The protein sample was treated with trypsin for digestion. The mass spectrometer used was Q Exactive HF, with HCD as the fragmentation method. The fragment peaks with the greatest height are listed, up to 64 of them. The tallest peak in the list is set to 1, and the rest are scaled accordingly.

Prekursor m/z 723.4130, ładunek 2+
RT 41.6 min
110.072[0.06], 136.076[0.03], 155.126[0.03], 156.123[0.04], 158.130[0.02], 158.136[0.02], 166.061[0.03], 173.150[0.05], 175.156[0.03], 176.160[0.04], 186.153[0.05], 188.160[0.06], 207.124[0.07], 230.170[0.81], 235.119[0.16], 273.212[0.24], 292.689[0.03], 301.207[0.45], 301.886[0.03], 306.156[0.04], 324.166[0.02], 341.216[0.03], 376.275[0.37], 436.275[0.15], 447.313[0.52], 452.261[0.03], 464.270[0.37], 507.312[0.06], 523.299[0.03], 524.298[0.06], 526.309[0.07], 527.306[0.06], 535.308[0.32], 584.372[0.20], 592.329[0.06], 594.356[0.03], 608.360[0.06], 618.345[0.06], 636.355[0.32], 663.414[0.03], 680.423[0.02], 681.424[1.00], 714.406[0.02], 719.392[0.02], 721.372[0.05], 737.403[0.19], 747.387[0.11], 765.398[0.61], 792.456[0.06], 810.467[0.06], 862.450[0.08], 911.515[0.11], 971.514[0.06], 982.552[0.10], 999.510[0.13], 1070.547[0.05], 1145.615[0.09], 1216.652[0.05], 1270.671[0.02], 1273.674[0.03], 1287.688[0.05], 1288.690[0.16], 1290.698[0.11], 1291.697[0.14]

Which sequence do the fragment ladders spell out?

The precursor at m/z 723.4130 with charge 2+ has a neutral mass of 1444.811 Da.

Reading the y ions from the C-terminus, with water plus a proton (19.018) as the start:
y1 376.275: +357.257 = K(+229.16)
y2 447.313: +71.038 = A
y3 584.372: +137.059 = H
y4 681.424: +97.052 = P
y5 810.467: +129.043 = E
y6 911.515: +101.048 = T
y7 982.552: +71.037 = A
y8 1145.615: +163.063 = Y
Last y -> MH+ (whole peptide): 300.20 = A with the terminal +229.16

b ladder, read from the N-terminal end, beginning with a proton (1.007):
b1 301.207: +300.200 = A with the terminal +229.16
b2 464.270: +163.063 = Y
b3 535.308: +71.038 = A
b4 636.355: +101.047 = T
b5 765.398: +129.043 = E
b6 862.450: +97.052 = P
b7 999.510: +137.060 = H
b8 1070.547: +71.037 = A
Interval from the last b ion to the full peptide (MH+ less H2O): 357.26 = K(+229.16)

The spectrum is assigned to (+229.16)-AYATEPHAK(+229.16), calculated mass 1444.808 Da.

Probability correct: 99%
What each peak is: 376.28 y1, 447.31 y2, 584.37 y3, 681.42 y4, 341.22 y4(2+), 810.47 y5, 911.52 y6, 982.55 y7, 1145.62 y8, 301.21 b1, 464.27 b2, 535.31 b3, 636.36 b4, 765.40 b5, 862.45 b6, 999.51 b7, 1070.55 b8, 663.41 y4-H2O, 792.46 y5-H2O, 618.35 b4-H2O, 747.39 b5-H2O, 273.21 a1, 436.28 a2, 507.31 a3, 608.36 a4, 737.40 a5, 971.51 a7, 714.41 precursor-H2O(2+), 207.12 PH-CO internal, 235.12 PH internal, 306.16 PHA internal, 110.07 imm. H, 136.08 imm. Y, 230.17 whole tag